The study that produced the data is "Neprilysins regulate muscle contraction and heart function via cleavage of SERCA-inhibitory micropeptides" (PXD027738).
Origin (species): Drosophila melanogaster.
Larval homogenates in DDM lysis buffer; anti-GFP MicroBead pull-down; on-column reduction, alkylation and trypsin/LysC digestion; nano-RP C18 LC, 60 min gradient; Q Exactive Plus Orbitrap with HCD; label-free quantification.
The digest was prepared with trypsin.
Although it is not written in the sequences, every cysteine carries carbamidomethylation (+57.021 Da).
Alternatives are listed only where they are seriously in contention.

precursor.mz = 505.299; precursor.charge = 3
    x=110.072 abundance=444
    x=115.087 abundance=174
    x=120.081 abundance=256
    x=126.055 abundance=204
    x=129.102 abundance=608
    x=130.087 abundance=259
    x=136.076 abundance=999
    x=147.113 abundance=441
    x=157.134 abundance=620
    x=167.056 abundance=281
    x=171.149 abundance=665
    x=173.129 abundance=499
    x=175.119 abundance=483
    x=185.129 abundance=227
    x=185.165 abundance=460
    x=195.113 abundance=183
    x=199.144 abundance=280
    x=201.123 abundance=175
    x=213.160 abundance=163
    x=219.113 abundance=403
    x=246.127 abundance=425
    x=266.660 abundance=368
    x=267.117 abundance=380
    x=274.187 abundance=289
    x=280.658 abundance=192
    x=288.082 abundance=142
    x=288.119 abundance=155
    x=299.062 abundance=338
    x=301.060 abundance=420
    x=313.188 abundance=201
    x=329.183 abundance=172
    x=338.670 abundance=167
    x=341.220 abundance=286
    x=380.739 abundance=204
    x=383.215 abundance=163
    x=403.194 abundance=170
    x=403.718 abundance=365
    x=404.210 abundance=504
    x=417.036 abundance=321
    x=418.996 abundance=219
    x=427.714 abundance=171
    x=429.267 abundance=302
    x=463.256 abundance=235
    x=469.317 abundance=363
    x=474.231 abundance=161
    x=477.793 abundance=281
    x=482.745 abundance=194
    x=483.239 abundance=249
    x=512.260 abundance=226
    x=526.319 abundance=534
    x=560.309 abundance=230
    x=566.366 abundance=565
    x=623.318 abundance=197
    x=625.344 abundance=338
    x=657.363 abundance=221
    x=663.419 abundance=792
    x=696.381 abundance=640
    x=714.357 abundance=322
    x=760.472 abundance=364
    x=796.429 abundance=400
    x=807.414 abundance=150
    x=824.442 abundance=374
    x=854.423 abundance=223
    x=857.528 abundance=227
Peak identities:
y1 +K: 147.113
y4 +PPK: 469.317
y5 +P: 566.366
y6 +P: 663.419
y7 +P: 760.472
y7++: 380.739
y8 +P: 857.528
y8++: 429.267
y9++ +P: 477.793
y10++ +P: 526.319
b2 +VV: 199.144
b4 +YT: 463.256
b5 +P: 560.309
b6 +P: 657.363
y1-H2O: 129.102
y1-NH3: 130.087
a2: 171.149
imm(Y): 136.076
Interpretation: VVYTPPPPPPPPKK
Reliability: 99%
Bond coverage: 9 of 13
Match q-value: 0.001
Protein match: Uncharacterized protein (Dmel\CG32241, Q8IRB3)
Taxon: Drosophila melanogaster
Precursor neutral mass: 1512.875 Da
Order not shown by the fragments: Y3-T4, P11-K13